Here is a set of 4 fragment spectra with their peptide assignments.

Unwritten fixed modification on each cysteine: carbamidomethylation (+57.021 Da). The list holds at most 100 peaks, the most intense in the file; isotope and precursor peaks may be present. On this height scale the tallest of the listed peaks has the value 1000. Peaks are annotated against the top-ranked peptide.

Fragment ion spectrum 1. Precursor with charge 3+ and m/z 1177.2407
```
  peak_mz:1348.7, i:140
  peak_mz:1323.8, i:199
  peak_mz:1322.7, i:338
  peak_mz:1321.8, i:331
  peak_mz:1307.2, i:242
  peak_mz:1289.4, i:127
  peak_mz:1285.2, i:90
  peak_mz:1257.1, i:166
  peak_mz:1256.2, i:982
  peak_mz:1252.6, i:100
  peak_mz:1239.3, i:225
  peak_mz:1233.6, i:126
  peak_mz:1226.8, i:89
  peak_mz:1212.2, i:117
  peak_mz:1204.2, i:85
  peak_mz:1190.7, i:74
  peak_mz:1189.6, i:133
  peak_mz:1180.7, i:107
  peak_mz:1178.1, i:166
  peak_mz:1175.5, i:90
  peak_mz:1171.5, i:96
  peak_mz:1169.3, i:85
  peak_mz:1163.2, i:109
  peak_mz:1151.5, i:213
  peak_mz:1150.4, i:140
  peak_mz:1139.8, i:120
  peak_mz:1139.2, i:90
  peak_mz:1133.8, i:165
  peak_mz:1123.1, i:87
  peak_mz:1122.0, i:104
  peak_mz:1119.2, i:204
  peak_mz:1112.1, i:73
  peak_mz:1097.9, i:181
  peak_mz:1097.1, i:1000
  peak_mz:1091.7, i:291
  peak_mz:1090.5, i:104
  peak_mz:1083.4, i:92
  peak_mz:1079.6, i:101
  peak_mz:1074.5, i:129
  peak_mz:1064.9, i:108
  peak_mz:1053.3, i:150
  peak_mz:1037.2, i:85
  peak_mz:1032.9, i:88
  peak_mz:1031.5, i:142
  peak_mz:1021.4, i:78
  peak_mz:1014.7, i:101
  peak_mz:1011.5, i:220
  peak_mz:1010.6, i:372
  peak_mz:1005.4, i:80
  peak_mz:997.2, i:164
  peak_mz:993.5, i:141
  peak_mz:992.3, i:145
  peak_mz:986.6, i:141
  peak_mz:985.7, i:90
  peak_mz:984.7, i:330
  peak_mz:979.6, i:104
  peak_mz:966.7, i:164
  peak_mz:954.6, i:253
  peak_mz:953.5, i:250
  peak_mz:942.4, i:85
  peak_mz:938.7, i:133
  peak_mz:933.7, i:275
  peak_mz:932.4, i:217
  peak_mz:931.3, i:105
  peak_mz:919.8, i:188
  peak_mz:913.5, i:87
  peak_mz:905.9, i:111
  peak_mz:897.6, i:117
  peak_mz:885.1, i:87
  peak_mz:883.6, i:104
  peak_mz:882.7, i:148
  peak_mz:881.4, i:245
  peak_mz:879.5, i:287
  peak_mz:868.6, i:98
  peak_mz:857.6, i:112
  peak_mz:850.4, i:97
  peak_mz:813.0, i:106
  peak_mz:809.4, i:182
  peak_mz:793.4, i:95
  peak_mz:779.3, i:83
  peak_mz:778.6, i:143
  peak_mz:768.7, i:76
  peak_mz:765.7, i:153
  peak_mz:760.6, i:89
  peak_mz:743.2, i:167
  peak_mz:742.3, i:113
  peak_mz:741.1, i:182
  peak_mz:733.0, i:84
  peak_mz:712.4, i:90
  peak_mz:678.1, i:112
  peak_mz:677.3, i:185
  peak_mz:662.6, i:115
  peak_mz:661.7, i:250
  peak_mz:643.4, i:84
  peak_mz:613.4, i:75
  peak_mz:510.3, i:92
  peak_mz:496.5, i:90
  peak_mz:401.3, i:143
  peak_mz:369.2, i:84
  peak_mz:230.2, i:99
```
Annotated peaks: 369.2 y3 +PPR, 953.5 y9, 1010.6 y10 +G, 1321.8 y13 +PTL, 768.7 y15²⁺ +LT, 643.4 b6, 885.1 b16²⁺, 933.7 b17²⁺ +P, 1204.2 b22²⁺, 1289.4 b24²⁺ +LG, 1171.5 prec-H2O³⁺, 1011.5 y10+i, 1322.7 y13+i
Suggested sequence: (+42.01)-AEPTSDFETPIGWHASPELTPTLGPLSDTAPPR (0.90)
Share of listed intensity explained: 15% | Cleavages seen: 9 of 32 | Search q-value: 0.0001

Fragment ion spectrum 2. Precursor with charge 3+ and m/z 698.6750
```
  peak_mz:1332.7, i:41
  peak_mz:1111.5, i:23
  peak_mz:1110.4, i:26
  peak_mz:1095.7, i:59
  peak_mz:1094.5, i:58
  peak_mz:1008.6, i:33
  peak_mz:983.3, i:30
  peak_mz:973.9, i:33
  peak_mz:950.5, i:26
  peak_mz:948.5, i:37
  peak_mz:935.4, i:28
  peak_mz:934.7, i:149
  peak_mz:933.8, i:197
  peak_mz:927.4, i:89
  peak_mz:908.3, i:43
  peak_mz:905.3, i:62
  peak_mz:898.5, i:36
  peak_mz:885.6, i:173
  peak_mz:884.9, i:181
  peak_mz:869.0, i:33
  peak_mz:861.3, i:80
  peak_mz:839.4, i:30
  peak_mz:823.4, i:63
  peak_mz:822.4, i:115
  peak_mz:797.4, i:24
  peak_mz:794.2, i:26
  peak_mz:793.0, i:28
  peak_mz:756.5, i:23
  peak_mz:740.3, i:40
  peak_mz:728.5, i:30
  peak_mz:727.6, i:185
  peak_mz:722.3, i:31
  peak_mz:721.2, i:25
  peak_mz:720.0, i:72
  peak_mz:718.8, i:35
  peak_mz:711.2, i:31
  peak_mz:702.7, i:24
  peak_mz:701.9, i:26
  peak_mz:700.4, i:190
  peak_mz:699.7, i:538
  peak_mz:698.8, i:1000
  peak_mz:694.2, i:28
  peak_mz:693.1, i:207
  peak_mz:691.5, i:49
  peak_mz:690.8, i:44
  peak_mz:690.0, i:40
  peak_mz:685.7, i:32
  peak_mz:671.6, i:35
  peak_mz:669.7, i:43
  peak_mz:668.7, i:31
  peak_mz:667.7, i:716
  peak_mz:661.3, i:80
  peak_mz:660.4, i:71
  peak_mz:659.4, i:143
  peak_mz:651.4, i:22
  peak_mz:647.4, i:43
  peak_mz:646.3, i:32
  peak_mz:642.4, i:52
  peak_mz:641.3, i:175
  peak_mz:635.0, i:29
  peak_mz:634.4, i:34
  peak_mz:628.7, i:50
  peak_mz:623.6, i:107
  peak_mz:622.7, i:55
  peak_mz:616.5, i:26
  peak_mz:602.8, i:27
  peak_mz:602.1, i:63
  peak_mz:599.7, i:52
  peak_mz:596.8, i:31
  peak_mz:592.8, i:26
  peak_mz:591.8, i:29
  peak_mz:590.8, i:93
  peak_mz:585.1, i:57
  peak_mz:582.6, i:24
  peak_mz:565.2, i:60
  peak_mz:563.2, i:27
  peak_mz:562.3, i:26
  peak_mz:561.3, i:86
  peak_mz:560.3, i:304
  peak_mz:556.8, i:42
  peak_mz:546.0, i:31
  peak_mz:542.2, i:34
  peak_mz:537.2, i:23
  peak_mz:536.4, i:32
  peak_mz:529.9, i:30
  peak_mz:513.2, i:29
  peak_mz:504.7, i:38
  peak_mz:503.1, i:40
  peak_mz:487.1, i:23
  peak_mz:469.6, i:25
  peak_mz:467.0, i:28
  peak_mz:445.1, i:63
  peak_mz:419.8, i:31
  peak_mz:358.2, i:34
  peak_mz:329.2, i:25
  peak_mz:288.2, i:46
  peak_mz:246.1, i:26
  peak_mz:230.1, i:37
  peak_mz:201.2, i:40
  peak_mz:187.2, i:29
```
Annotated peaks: 358.2 y3 +PNK, 641.3 y6 +PGE, 756.5 y7 +D, 861.3 y16²⁺, 905.3 y17²⁺ +S, 933.8 y18²⁺ +G, 927.4 b9, 585.1 b11²⁺ +LQ, 727.6 b14²⁺ +GLD, 869.0 b17²⁺ +PGE, 201.2 a2, 693.1 prec-H2O³⁺, 642.4 y6+i
Suggested sequence: DIGSSSKDHLQGLDPGEPNK (0.95)
Share of listed intensity explained: 16% | Cleavages seen: 8 of 19 | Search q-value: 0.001

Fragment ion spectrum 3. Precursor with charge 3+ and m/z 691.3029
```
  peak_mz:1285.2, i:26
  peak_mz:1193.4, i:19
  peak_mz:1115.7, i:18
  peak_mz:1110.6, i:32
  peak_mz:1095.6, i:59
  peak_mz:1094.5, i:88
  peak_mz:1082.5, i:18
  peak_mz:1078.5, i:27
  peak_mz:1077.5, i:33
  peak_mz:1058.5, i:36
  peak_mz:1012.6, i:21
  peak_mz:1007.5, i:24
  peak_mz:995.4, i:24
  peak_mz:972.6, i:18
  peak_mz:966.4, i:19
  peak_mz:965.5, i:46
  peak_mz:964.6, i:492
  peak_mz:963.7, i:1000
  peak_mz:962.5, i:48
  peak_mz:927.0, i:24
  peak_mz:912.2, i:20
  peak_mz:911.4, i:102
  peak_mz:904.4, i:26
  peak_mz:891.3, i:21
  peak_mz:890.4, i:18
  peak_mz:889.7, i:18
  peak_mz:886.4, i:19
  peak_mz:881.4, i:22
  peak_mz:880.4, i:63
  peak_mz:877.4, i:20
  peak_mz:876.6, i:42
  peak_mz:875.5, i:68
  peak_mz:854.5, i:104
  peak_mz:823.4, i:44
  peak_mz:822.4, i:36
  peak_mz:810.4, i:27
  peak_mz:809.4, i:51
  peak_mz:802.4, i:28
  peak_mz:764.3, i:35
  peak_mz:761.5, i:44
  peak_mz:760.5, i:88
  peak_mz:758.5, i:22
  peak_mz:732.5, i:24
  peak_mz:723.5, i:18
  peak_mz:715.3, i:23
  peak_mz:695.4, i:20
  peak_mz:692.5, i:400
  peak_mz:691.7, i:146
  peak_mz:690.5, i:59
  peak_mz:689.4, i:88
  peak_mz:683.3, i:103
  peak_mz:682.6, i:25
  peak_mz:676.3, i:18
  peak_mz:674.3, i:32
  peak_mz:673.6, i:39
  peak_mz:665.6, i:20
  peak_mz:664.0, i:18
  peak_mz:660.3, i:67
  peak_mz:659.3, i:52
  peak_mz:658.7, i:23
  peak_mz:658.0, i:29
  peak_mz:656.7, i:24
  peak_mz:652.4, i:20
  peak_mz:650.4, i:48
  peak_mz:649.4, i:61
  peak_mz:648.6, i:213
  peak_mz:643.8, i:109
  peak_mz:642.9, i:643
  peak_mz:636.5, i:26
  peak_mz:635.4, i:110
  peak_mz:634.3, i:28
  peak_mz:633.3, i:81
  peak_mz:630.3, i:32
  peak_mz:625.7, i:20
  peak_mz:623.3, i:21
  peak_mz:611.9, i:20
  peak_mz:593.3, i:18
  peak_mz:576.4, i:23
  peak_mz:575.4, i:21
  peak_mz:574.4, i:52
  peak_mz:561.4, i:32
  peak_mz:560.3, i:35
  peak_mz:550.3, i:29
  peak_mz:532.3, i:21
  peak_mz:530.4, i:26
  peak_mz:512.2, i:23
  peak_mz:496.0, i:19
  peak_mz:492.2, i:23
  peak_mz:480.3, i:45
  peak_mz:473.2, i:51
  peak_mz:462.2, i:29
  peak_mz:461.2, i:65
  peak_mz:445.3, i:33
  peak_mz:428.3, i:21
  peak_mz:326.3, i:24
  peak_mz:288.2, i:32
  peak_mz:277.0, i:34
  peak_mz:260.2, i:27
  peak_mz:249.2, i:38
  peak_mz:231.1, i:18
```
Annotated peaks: 461.2 y5, 574.4 y6 +L, 760.5 y8 +AD, 875.5 y9 +D, 962.5 y10 +S, 1077.5 y11 +D, 550.3 b5, 809.4 b8 +SGD, 880.4 b9 +A, 995.4 b10 +D, 1110.6 b11 +D, 656.7 b13²⁺ +SD, 963.7 b20²⁺, 532.3 b5-H2O, 683.3 b14-H2O²⁺, 249.2 a2, 575.4 y6+i, 761.5 y8+i, 876.6 y9+i, 881.4 b9+i, 1078.5 y11+i
Suggested sequence: YLSADSGDADDSDADLGSAVK (0.90)
Share of listed intensity explained: 30% | Cleavages seen: 10 of 20 | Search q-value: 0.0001

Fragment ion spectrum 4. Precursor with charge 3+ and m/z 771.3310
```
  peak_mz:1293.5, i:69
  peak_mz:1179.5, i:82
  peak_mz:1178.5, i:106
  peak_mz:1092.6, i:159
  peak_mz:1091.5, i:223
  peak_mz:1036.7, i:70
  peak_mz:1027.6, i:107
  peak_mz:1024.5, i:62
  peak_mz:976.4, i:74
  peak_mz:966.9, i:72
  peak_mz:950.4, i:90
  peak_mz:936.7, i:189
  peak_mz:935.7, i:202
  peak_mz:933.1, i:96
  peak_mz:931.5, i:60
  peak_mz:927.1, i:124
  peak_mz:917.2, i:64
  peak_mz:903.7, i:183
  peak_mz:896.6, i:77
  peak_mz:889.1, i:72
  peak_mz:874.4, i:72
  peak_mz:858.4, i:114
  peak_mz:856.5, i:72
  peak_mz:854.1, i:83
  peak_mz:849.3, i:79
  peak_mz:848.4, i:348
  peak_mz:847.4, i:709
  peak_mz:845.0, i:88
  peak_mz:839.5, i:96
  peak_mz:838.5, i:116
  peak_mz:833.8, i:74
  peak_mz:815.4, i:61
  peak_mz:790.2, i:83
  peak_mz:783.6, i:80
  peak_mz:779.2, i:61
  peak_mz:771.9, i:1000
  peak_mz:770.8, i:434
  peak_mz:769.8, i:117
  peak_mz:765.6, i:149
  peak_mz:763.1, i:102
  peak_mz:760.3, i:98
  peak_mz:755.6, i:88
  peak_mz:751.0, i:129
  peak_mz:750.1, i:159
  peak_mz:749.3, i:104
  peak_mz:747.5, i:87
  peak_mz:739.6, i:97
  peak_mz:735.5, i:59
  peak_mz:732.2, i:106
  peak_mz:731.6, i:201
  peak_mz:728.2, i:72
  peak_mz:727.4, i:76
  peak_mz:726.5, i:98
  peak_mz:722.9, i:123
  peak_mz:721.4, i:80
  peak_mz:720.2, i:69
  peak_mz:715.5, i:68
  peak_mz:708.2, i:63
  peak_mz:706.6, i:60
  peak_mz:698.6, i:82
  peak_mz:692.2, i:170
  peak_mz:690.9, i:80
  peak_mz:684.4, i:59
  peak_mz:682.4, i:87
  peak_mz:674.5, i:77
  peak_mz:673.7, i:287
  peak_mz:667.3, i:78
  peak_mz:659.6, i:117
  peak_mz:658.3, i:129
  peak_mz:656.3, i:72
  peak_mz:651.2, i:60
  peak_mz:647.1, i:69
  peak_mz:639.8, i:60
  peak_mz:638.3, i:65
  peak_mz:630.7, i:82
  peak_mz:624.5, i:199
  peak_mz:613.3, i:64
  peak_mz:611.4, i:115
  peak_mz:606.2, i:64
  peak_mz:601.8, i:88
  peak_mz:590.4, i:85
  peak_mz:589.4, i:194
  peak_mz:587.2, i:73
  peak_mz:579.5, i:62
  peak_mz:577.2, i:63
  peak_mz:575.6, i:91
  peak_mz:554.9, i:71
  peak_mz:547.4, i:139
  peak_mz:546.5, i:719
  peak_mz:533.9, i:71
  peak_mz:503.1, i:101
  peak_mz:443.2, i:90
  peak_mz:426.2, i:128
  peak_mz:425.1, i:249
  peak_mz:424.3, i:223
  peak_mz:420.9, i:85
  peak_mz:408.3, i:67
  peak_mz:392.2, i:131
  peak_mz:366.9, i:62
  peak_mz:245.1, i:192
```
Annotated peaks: 750.1 y6, 847.4 y7 +P, 424.3 y7²⁺, 1091.5 y9 +PM(+15.99), 546.5 y9²⁺, 1178.5 y10 +S, 1293.5 y11 +D, 443.2 b4, 682.4 b7 +PAA, 856.5 b9 +SS, 425.1 b4-H2O, 611.4 b6 or b12²⁺, 765.6 prec-H2O³⁺, 848.4 y7+i, 1179.5 y10+i
Suggested sequence: QQSVPAASSYDSPM(+15.99)PPSM(+15.99)EDR (0.99)
Share of listed intensity explained: 26% | Cleavages seen: 8 of 20 | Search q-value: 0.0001

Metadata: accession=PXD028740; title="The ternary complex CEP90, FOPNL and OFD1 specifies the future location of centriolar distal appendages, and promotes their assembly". Organism of origin: Homo sapiens. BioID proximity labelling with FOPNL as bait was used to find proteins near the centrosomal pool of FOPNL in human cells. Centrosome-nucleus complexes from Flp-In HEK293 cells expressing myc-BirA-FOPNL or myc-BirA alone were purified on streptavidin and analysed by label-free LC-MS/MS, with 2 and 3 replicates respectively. The sample: strain: HEK293 Flp-In T-REx; material: centrosome-nucleus complexes; extract: streptavidin pull-down (BioID). For digestion, trypsin was used. Run on Orbitrap Fusion, fragmented with CID. Fragment tolerance: 0.5 m/z.